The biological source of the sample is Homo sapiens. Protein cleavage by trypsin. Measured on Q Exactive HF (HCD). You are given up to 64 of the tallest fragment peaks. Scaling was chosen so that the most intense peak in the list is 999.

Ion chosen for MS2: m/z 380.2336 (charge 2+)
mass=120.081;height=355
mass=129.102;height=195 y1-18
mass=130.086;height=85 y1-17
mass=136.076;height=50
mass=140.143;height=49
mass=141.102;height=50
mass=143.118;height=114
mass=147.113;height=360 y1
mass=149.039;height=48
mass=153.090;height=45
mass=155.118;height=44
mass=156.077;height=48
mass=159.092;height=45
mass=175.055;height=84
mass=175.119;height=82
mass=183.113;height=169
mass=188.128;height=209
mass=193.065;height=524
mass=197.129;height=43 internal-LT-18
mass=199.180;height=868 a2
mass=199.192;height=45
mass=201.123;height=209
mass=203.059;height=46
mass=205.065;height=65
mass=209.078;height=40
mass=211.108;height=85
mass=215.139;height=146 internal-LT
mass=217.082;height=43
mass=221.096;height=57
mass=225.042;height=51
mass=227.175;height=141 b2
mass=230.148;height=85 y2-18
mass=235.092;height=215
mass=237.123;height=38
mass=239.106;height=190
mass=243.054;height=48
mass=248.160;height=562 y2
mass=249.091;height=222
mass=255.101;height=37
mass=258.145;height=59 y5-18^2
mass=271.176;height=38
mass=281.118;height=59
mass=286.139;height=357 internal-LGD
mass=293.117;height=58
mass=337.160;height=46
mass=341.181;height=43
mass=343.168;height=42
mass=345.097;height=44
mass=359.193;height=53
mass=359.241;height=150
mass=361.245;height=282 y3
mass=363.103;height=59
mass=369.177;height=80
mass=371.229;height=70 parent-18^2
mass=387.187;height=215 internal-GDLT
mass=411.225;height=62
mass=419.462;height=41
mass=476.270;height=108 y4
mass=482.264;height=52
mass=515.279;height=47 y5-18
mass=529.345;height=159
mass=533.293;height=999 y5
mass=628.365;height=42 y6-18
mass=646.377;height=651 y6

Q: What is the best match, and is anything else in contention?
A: LLGDLTK
Conf.: 99%

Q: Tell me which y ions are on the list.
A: y1, y2, y3, y4, y5 and y6.